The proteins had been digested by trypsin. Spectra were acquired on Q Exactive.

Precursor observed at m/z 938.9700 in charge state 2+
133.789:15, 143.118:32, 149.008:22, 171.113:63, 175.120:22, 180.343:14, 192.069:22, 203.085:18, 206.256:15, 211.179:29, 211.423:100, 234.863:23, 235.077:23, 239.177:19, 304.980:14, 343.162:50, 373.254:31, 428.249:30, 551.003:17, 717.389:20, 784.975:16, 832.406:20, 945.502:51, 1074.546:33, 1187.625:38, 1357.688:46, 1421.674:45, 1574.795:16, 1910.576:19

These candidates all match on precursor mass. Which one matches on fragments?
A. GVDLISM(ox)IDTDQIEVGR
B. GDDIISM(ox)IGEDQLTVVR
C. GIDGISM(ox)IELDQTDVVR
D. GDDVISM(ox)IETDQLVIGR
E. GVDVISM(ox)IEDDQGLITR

The answer is C.

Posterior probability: 99%
Explained peaks: 175.120 = y1 +R | 373.254 = y3 +VV | 717.389 = y6 +QTD | 832.406 = y7 +D | 945.502 = y8 +L | 1074.546 = y9 +E | 1187.625 = y10 +I | 171.113 = b2 +GI | 343.162 = b4 +DG | 1357.688 = y12-CH4SO | 1574.795 = y14-NH3 | 143.118 = a2 | 235.077 = int. SM(ox)